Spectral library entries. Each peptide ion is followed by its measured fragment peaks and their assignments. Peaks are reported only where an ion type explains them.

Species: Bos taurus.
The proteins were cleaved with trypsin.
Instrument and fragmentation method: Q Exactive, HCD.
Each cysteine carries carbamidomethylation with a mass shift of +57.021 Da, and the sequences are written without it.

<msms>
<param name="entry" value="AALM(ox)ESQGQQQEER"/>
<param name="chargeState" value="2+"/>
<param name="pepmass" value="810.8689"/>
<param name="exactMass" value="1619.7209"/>
<Mz>143.08 175.12 256.17 261.13 277.09 304.16 332.16 390.17 403.20 433.20 461.20 468.25 504.25 514.23 532.24 555.28 561.26 601.27 619.28 651.28 671.30 672.29 674.78 683.29 689.32 707.83 729.33 731.32 739.83 747.34 778.87 802.36 804.36 817.38 857.38 874.40 932.41 985.44 1002.46 1072.47 1089.49 1200.51 1201.52 1218.53 1301.57 1365.56</Mz>
<y>5 21 41 16 28 26 4 13 24 38 5 7 4 6 12 8 27 8 8 4 5 8 9 12 33 13 10 8 16 6 15 8 5 18 10 100 6 14 48 13 80 9 14 66 8 18</y>
<label>"b2" "y1" "b3" "LM(ox) internal" "M(ox)E internal" "y2" "ALM(ox) internal" "LM(ox)E internal" "b4" "y3" "ALM(ox)E internal" "b5-CH4SO" "a5" "b5-H2O" "b5" "b6-CH4SO" "y4" "b6-H2O" "b6" "y11-CH4SO^2" "y5-H2O" "y5-NH3" "y11-NH3^2" "y11^2" "y5" "y12-CH4SO^2" "b7-H2O" "y12-NH3^2" "y12^2" "b7" "precursor-CH4SO^2" "precursor-NH3^2" "b8" "y6" "y7-NH3" "y7" "b9" "y8-NH3" "y8" "y9-NH3" "y9" "y10-H2O" "y10-NH3" "y10" "y11-CH4SO" "y11"</label>
</msms>
Match probability: 99%

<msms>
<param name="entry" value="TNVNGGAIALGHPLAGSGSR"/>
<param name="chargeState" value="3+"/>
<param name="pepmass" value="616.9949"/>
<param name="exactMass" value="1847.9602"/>
<Mz>175.12 198.09 199.07 216.10 315.17 561.80 682.37 710.89 744.40 767.91 881.46 938.48 1051.55 1122.60</Mz>
<y>21 11 14 100 13 18 14 33 85 38 13 36 15 21</y>
<label>"y1" "b2-H2O" "b2-NH3" "b2" "b3" "y12^2" "y15^2" "y16^2" "y8" "y17^2" "y9" "y10" "y11" "y12"</label>
</msms>
Match probability: 99%

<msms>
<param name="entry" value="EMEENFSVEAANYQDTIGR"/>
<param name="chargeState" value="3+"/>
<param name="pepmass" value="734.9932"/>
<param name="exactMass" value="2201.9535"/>
<Mz>175.12 207.11 229.12 232.14 233.10 235.11 241.08 243.08 259.09 345.23 372.12 446.27 561.30 672.34 689.36 762.27 849.31 852.42 949.43 966.47 1020.49 1037.50 1091.51 1095.44 1108.54 1220.55 1237.58</Mz>
<y>13 100 18 41 23 44 17 16 14 13 19 54 68 16 98 30 22 69 23 76 15 46 15 13 38 17 26</y>
<label>"y1" "FS-CO internal" "VE internal" "y2" "a2" "FS internal" "EE-H2O internal" "b2-H2O" "EE internal" "y3" "b3-H2O" "y4" "y5" "y6-NH3" "y6" "b6-H2O" "b7-H2O" "y7" "y8-NH3" "y8" "y9-NH3" "y9" "y10-NH3" "b9" "y10" "y11-NH3" "y11"</label>
</msms>
Match probability: 99%